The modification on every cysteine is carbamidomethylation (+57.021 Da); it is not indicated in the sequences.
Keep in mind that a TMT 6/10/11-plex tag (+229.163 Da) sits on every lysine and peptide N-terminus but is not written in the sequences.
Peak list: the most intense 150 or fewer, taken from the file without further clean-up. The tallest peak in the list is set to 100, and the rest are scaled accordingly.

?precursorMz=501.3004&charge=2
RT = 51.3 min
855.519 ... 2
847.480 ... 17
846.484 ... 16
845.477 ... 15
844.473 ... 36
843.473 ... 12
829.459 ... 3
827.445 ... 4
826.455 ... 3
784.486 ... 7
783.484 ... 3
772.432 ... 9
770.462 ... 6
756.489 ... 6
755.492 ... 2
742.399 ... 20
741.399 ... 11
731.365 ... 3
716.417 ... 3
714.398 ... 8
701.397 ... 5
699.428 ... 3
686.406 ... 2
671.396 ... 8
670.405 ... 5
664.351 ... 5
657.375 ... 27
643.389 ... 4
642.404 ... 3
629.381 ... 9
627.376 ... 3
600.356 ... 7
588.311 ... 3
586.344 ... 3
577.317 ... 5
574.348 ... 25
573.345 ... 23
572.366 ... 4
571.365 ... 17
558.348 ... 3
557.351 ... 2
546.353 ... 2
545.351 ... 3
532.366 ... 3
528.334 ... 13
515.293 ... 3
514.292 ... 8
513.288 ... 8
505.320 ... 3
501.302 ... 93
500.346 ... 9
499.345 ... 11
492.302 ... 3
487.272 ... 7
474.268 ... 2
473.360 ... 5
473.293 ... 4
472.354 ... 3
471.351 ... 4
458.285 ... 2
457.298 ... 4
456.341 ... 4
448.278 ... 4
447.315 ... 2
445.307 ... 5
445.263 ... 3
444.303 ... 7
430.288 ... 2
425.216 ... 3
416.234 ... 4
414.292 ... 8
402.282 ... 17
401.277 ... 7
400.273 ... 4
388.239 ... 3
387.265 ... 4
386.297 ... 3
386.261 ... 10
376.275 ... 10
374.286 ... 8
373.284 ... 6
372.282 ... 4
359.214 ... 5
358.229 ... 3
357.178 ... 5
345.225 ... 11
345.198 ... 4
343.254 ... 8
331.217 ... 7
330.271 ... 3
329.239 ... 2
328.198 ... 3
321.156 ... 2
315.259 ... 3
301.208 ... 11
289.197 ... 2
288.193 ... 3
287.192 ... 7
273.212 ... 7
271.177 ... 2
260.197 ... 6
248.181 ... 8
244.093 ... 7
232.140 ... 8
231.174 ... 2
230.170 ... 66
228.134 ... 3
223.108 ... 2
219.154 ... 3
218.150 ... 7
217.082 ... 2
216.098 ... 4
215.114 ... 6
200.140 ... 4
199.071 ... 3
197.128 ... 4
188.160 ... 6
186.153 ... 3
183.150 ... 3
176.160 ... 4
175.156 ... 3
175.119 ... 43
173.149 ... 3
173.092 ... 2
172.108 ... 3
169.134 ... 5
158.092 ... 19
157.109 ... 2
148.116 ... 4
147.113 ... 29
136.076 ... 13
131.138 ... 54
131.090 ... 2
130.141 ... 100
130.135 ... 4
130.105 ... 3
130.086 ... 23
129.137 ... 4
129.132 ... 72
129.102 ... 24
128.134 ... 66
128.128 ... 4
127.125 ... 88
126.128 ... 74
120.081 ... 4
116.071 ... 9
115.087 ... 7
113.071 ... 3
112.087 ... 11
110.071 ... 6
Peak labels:
175.119 y1+
232.140 y2+
345.225 y3+
474.268 y4+
588.311 y5+
701.397 y6+
301.208 b1+
414.292 b2+
528.334 b3+
657.375 b4+
770.462 b5+
157.109 y1-H2O+
158.092 y1-NH3+
215.114 y2-NH3+
328.198 y3-NH3+
273.212 a1+
386.297 a2+
629.381 a4+
501.302 precursor++
357.178 LNE internal
112.087 immonium R-NH3
230.170 cleaved tag
126.128 tag reporter
127.125 tag reporter
128.128 tag reporter
128.134 tag reporter
129.132 tag reporter
129.137 tag reporter
130.135 tag reporter
130.141 tag reporter
131.138 tag reporter
231.174 cleaved tag isotope
Candidate peptides:
1. ALNELGR | 98%
Elemental formula: C40[13C]4H77N12[15N]O13 | Bonds covered: 6 of 6 | From protein: Zinc finger CCCH domain-containing protein 7B (ZC3H7B, Q9UGR2) | Measured neutral mass: 1000.586 Da | Residues whose order the peaks leave open: none

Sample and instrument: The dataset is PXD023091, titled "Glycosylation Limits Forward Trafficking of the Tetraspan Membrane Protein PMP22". Derived from Homo sapiens. The sample: strain: HEK293; material: cell lysate; treatment: anti-myc co-immunoprecipitation (PMP22 bait); extract: anti-myc immunoprecipitate; method: TMT 6-plex, MudPIT LC-MS/MS. enzyme=trypsin. Method used for fragmentation: HCD.